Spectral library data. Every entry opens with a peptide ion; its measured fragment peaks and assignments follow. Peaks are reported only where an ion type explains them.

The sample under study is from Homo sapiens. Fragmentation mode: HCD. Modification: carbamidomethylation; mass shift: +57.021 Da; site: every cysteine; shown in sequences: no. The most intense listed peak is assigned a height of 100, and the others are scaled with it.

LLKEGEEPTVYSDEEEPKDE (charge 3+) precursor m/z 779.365
102.055[15] imm E
130.050[7] y1-18
136.076[96] imm Y
148.060[3] y1
171.113[9] internal PT-28
173.128[7] internal TV-28
181.096[16] internal PT-18
187.071[7] internal EG
199.109[4] internal PT
199.180[24] a2
201.123[9] internal TV
203.067[4] internal SD
209.092[4] internal EP-18
223.107[15] internal YS-28
226.154[46] internal PK
227.103[7] internal EP
227.176[4] b2
241.082[12] internal EE-18
245.077[14] y2-18
251.103[7] internal YS
259.093[11] internal EE
263.086[3] y2
316.115[4] internal EGE
341.182[12] internal PKD
391.183[18] y3
445.156[3] internal EGEE
448.737[4] b8^2+
470.222[4] y4-18
484.314[7] b4
488.235[100] y4
490.759[4] b9-17^2+
599.267[12] y5-18
617.275[8] y5
670.382[3] b6
728.315[3] y6-18
746.320[4] y6
799.415[24] b7
875.367[8] y7
979.518[16] b9-18
980.501[11] b9-17
990.395[12] y8
997.511[11] b9
1059.397[6] y9-18
1077.416[25] y9
1096.599[12] b10
1240.480[18] y10
Certainty: 99%

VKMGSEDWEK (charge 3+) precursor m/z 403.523
129.102[100] y1-18
130.086[16] y1-17
147.112[18] y1
159.091[11] imm W
258.143[21] y2-18
276.155[12] y2
444.223[20] y3-18
462.234[23] y3
546.246[4] y9-18^2+
546.742[5] y9-17^2+
555.251[40] y9^2+
559.252[3] y4-18
577.258[32] y4
688.291[10] y5-18
706.303[3] y5
832.348[11] y7-18
850.354[30] y7
963.382[9] y8-18
981.397[19] y8
Certainty: 99%